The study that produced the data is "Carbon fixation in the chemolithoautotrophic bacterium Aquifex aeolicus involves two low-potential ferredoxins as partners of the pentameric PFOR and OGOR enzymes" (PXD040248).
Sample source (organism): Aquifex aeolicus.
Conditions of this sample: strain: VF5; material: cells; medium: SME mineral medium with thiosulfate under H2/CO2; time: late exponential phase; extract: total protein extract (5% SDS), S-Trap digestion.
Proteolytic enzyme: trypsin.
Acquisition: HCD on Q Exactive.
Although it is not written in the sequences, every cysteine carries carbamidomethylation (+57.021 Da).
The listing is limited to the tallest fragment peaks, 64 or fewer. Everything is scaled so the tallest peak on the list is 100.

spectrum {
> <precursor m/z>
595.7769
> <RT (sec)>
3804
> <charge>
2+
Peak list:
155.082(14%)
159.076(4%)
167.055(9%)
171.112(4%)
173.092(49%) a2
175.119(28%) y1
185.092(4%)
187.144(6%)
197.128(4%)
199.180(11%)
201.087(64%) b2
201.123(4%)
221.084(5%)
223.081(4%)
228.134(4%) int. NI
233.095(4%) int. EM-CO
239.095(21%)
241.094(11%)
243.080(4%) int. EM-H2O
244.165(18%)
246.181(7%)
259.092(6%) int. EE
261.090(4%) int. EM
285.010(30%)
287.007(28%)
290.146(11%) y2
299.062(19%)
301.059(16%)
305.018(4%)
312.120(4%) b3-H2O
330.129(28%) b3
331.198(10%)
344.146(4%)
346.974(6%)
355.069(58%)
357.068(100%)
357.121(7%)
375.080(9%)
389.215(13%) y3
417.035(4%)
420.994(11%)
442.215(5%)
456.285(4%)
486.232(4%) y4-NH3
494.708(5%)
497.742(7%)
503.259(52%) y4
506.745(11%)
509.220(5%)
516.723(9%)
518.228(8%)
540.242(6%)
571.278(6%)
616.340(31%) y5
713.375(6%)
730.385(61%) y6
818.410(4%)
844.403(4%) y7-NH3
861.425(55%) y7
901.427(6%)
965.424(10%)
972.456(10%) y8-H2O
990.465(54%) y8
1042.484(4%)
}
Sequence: AEEMNINVDR
Match probability: 99%
Calculated mass: 1189.5397 Da
Bonds covered: 8 of 9
Protein: DUF507 family protein (aq_1752, O67633)
Position in protein: 86-95
Neutral mass: 1189.539 Da
Specificity: one end was not made by the enzyme
Stretches of unproven order: A1-E2